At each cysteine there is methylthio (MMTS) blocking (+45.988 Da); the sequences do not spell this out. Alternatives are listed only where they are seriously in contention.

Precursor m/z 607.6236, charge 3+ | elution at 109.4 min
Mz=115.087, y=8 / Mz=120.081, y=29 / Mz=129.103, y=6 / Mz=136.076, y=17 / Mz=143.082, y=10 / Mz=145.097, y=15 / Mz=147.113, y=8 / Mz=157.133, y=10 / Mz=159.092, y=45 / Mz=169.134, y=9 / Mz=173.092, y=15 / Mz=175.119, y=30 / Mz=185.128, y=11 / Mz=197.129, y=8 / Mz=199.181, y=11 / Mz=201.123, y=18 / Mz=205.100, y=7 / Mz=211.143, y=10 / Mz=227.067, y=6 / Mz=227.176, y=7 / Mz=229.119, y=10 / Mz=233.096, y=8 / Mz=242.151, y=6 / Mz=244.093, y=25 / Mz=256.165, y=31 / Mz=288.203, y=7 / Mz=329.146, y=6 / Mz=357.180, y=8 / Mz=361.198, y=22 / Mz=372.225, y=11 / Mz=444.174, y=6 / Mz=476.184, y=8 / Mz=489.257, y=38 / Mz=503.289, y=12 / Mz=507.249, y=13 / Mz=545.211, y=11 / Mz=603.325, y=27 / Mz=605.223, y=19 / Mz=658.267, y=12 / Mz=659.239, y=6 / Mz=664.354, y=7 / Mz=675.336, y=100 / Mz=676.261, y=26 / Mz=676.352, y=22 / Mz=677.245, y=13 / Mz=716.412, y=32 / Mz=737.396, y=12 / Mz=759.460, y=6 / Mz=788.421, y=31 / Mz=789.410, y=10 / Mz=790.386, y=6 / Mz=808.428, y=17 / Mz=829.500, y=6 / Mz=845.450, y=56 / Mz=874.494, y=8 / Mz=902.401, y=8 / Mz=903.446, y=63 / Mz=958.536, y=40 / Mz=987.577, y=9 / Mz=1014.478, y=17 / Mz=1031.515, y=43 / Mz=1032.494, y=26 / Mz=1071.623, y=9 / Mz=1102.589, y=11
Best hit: MTDQEAIQDLWQWR with an M+1 precursor (prob. 75%) / MTDQEAIEDLWQWR (prob. 10%)
The evidence is split between these peptides.
Precursor neutral mass: 1819.849 Da (M+1 peak)
Identified fragments, assuming the first:
  157.133 AI-CO internal
  159.092 imm. W
  175.119 y1
  185.128 AI internal
  201.123 DL-CO internal
  205.100 a2
  229.119 DL internal
  233.096 b2
  242.151 IQ internal
  244.093 DQ internal
  329.146 QEA internal
  357.180 IQD internal
  361.198 y2
  444.174 DQEA internal
  476.184 b4
  489.257 y3
  507.249 y7-H2O(2+)
  605.223 b5
  659.239 b6-NH3
  675.336 y4
  676.261 b6
  788.421 y5
  903.446 y6
  1014.478 y7-NH3
  1031.515 y7

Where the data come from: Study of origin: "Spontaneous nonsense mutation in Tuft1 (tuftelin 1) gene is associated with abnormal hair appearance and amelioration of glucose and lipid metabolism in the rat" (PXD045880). Sample origin: Rattus norvegicus. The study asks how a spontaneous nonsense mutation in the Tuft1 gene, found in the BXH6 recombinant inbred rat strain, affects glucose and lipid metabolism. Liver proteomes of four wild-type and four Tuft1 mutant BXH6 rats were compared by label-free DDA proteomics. Sample details: strain: BXH6 recombinant inbred; material: liver; genotype: wild type. Proteolysis was carried out with trypsin. Precursors were fragmented using HCD; instrument: Orbitrap Exploris 480.